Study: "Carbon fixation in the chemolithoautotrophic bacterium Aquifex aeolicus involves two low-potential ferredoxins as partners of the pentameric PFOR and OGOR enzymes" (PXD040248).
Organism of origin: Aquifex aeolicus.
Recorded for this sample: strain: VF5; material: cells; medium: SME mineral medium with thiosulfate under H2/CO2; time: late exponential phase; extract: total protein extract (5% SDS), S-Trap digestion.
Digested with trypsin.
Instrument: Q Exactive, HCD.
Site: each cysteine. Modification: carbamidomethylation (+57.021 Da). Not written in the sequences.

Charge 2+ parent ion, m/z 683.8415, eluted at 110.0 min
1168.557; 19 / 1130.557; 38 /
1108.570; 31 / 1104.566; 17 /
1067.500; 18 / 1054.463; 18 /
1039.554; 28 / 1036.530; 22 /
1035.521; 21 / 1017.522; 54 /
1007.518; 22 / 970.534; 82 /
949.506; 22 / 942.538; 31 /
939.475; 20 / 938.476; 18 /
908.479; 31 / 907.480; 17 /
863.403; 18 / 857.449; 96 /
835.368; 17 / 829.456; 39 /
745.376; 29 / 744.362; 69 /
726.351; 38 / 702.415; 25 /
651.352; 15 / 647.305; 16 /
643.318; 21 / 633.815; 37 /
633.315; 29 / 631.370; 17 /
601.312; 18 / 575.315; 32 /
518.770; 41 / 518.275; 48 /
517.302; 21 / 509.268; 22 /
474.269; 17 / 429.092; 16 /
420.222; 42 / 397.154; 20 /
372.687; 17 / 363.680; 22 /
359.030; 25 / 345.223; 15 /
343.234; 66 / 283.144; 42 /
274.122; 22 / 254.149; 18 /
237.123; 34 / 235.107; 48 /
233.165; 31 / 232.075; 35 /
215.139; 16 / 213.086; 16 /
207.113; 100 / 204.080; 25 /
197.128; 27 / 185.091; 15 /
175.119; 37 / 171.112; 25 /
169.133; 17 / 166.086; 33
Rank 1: REGTQATILCAF
Posterior probability: 99%
Modified residues: only the fixed ones
Theoretical neutral mass: 1365.6711 Da
Error: -1.9 ppm
Explained intensity: 31%
Bonds covered: 6 of 11
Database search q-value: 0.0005
Source protein: Processing protease (ymxG, O67945)
Species: Aquifex aeolicus
Neutral mass: 1365.668 Da
Specificity: one end was not made by the enzyme
Order not shown by the fragments: R1-A6
Annotation:
  166.086 y1
  237.123 y2
  363.680 b7-18^2+
  372.687 b7^2+
  397.154 y3
  420.222 b8-18^2+
  601.312 b11^2+
  643.318 b6
  726.351 b7-18
  744.362 b7
  829.456 a8
  857.449 b8
  942.538 a9
  970.534 b9
  1130.557 b10